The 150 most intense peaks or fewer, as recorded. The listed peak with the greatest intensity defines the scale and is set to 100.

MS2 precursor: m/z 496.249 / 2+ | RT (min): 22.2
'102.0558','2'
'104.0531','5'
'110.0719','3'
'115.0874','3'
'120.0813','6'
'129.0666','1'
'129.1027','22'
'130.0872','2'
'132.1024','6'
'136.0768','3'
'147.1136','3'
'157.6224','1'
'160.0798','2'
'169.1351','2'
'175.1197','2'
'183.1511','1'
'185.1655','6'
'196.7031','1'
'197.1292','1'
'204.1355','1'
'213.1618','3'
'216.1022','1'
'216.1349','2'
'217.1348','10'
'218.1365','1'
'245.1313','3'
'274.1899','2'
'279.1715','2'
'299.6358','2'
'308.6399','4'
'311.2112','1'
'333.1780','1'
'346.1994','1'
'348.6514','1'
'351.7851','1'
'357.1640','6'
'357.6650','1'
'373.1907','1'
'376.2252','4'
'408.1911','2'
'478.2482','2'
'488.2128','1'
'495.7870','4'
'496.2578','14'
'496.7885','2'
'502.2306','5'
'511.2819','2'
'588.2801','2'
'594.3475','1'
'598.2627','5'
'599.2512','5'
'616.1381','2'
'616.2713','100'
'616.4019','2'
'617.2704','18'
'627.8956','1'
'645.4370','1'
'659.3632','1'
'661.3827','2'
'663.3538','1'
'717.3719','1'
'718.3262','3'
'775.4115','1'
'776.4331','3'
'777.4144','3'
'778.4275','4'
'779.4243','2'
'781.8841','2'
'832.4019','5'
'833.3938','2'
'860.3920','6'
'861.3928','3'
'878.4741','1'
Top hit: ERSENPFL (fairly high)
Modified residues: none; Elemental formula: C43H66N12O15; Matched intensity: 59%; Source protein: Beta-lactamase domain protein (DEACI_2376, A0A8S0W8B6); Residues: 197-204; Organism: Acididesulfobacillus acetoxydans; Order not shown by the fragments: E1-E4
Labelled peaks:
102.0558 a1
120.0813 immonium F
132.1024 y1
217.1348 PF-CO internal
218.1365 PF-CO internal iso1
245.1313 PF internal
279.1715 y2
299.6358 b5-H2O 2+
308.6399 b5 2+
348.6514 b6-NH3 2+
357.1640 b6 2+
357.6650 b6 2+ iso1
376.2252 y3
488.2128 ENPF internal
502.2306 b4
588.2801 a5
598.2627 b5-H2O
599.2512 b5-NH3
616.2713 b5
617.2704 b5 iso1
832.4019 a7
860.3920 b7
861.3928 b7 iso1

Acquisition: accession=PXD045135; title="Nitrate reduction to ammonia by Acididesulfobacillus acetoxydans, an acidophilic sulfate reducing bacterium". The sample analysed here came from Acididesulfobacillus acetoxydans. Sample conditions: strain: DSM 29876; material: cells; medium: anoxic basal medium with glycerol and yeast extract; time: mid-exponential phase; treatment: sulfate as electron acceptor (20 mM sulfate). Protease for the digest: trypsin. MS instrument: Orbitrap Exploris 480 | fragmentation: HCD.